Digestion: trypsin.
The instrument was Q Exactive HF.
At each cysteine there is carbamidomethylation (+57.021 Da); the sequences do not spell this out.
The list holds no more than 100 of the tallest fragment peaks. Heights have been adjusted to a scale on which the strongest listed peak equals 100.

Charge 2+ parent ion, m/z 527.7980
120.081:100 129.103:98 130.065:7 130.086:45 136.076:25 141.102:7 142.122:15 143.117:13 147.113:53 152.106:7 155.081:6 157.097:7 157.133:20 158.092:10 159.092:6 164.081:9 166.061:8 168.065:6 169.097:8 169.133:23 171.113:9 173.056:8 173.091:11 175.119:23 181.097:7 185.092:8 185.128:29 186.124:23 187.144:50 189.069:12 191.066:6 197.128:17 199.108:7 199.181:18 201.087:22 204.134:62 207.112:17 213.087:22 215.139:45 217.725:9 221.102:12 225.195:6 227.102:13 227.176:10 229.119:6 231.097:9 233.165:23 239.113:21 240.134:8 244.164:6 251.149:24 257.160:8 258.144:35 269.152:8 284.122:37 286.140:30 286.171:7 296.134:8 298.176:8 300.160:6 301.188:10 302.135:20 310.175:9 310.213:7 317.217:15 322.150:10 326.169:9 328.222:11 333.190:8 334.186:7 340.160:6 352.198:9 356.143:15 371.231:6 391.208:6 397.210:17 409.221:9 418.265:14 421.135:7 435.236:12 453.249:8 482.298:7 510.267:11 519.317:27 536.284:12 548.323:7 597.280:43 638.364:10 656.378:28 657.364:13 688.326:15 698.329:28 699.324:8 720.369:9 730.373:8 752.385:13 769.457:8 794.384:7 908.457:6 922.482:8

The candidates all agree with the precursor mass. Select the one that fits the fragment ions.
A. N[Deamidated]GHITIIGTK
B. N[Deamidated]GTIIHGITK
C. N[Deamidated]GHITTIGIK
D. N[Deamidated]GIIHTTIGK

Choice D, N[Deamidated]GIIHTTIGK.

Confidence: 0.98
Matched peaks: y1 +K = 147.113 | y2 +G = 204.134 | y3 +I = 317.217 | y4 +T = 418.265 | y5 +T = 519.317 | y6 +H = 656.378 | y7 +I = 769.457 | b2 +N[Deamidated]G = 173.056 | b3 +I = 286.140 | b5 +IH = 536.284 | y1-H2O = 129.103 | y1-NH3 = 130.086 | y2-H2O = 186.124 | y6-H2O = 638.364 | b7-H2O = 720.369 | a3 = 258.144 | int. HTT-H2O = 322.150 | int. IHT-H2O = 334.186 | int. HTT = 340.160 | int. IHT = 352.198 | int. IHTT = 453.249